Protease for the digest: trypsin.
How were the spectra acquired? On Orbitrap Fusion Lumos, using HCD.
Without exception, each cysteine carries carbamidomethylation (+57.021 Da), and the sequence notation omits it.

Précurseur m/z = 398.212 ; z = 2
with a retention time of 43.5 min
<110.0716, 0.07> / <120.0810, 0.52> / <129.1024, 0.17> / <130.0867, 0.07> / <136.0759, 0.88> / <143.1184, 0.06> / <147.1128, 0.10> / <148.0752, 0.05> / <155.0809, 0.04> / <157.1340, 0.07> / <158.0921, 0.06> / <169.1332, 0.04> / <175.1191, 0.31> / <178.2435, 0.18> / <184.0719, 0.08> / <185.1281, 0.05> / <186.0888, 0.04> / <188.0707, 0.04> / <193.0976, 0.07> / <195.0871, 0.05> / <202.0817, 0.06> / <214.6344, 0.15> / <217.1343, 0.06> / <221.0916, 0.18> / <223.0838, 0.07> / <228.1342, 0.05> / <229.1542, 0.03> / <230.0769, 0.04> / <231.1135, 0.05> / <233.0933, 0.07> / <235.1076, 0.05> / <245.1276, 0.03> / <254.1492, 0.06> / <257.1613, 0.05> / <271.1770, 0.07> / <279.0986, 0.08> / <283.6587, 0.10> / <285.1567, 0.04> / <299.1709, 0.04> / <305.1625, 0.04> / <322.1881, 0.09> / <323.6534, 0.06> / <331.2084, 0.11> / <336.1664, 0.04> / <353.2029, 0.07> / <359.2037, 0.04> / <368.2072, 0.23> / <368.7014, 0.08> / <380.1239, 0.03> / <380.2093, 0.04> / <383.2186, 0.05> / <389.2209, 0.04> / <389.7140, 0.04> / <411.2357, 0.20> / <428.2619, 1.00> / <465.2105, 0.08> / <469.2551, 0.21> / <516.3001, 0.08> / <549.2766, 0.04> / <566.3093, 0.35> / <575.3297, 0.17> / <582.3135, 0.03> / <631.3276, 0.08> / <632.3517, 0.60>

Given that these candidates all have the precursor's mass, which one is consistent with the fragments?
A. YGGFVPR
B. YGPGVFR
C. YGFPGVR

YGFPGVR (C).

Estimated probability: 0.99
Peak labels: {"120.0810": "Imm-F", "136.0759": "Imm-Y", "155.0809": "internal-PG", "158.0921": "y1-NH3", "175.1191": "y1", "193.0976": "a2", "214.6344": "y4 2+", "217.1343": "internal-FP-CO", "221.0916": "b2", "245.1276": "internal-FP", "254.1492": "internal-PGV", "257.1613": "y2-NH3", "331.2084": "y3", "411.2357": "y4-NH3", "428.2619": "y4", "465.2105": "b4", "575.3297": "y5", "632.3517": "y6"}